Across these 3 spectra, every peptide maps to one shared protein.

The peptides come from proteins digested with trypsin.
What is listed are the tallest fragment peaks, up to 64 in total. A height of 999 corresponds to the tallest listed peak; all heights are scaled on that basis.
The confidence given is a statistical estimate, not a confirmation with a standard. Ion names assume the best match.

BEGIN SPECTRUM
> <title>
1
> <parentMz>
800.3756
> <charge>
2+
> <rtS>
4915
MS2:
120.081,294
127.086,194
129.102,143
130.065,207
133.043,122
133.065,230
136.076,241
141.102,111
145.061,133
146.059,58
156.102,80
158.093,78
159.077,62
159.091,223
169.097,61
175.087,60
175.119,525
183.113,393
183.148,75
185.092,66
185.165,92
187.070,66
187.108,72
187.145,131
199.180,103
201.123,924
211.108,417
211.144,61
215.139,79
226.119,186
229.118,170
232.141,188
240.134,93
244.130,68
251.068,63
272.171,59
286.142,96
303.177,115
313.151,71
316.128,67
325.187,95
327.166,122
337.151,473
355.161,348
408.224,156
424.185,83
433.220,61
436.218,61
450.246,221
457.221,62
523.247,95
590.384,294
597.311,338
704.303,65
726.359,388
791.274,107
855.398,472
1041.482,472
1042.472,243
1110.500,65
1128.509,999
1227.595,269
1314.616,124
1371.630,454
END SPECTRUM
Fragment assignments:
120.081: immonium F
145.061: int. GS
158.093: y1-NH3
159.091: immonium W
169.097: int. SV-H2O
175.119: y1
187.108: int. SV
201.123: a2
211.108: b2-H2O
226.119: int. VGS-H2O
229.118: b2
232.141: y2
244.130: int. VGS
286.142: b3
303.177: y3
316.128: int. WE
355.161: b4-H2O
424.185: int. EFF
433.220: y4-NH3
450.246: y4
597.311: y5
726.359: y6
855.398: y7
1041.482: y8
1110.500: y9-H2O
1128.509: y9
1227.595: y10
1314.616: y11
1371.630: y12
Best candidate: EVGSVSWEEFFAGR (prob. 0.99)

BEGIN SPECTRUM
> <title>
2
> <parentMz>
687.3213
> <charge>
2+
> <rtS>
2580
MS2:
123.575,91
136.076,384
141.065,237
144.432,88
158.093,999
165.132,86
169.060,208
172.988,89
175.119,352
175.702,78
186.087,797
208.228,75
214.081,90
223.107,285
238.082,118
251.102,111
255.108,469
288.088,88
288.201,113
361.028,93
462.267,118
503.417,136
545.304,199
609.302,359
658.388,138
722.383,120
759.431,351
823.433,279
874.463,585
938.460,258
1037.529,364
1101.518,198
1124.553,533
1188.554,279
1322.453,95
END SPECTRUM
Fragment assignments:
136.076: immonium Y
158.093: a2
169.060: b2-NH3
175.119: y1
186.087: b2
223.107: int. SY-CO
251.102: int. SY
255.108: b3-H2O
462.267: y4
545.304: y5-CH4SO
609.302: y5
658.388: y6-CH4SO
722.383: y6
759.431: y7-CH4SO
823.433: y7
874.463: y8-CH4SO
938.460: y8
1037.529: y9-CH4SO
1101.518: y9
1124.553: y10-CH4SO
1188.554: y10
Best candidate: NASYDTIM(+15.99)STVR (prob. 0.99)

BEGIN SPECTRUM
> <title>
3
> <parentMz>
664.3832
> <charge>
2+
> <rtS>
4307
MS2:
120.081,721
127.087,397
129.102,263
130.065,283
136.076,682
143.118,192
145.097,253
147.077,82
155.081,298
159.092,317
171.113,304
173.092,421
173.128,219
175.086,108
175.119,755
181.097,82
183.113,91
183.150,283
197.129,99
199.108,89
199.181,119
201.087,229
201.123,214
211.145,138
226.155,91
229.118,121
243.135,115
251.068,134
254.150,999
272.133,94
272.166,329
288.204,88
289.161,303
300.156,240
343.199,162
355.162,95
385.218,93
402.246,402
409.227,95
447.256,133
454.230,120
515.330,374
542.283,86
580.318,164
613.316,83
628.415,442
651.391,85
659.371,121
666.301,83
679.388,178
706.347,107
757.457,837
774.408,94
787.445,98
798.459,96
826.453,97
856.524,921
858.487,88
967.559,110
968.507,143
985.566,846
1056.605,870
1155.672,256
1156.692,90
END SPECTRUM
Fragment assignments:
143.118: int. VA-CO
145.097: a2
155.081: b2-H2O
171.113: int. VA
173.092: b2
173.128: int. TV-CO
175.119: y1
183.113: int. TV-H2O
201.087: int. AE
201.123: int. TV
229.118: int. EV
243.135: int. EL
254.150: b3-H2O
272.133: y2-NH3
289.161: y2
300.156: int. VAE
343.199: b4
385.218: y3-NH3
402.246: y3
454.230: b5-H2O
515.330: y4
628.415: y5
757.457: y6
856.524: y7
967.559: y8-H2O
985.566: y8
1056.605: y9
1155.672: y10
Best candidate: ATVAEVELLLNR (prob. 0.99)

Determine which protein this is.
Uncharacterized protein (PTSG_02659, F2U2Y1, Salpingoeca rosetta).